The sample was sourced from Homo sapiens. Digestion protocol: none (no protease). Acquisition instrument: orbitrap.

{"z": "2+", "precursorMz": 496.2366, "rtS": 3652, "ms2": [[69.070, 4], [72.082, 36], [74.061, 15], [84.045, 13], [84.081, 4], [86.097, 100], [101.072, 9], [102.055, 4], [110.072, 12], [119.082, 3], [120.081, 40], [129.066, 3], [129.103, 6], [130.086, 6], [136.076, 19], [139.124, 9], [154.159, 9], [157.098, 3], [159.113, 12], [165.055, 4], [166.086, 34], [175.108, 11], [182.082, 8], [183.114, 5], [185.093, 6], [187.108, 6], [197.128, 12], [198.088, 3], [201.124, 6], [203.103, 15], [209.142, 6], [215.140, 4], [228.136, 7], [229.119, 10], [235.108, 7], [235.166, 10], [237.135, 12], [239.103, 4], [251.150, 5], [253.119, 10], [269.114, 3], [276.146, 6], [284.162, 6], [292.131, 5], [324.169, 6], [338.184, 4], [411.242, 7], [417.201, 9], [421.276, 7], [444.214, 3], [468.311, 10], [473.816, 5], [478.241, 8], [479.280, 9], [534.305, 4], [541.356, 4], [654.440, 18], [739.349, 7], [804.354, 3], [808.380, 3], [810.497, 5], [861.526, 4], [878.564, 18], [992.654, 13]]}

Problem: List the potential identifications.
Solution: HVSPGFGGSF, near certain, 99%

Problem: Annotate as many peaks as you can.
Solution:
immonium V: 72.082
immonium H: 110.072
immonium F: 120.081
y1: 166.086
a2: 209.142
y2-H2O: 235.108
b2: 237.135
y2: 253.119
int VSP: 284.162
y3-H2O: 292.131
b3: 324.169
b5: 478.241
b8: 739.349
b9-H2O: 808.380

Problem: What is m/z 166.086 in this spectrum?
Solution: m/z 166.086 is labelled y1, which refers to the last residue (F), charge 1+.

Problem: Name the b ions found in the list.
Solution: b2, b3, b5 and b8.

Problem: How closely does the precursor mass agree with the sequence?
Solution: The deviation from the calculated m/z of 496.2352 is +2.7 ppm.

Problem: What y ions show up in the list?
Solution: y1 and y2.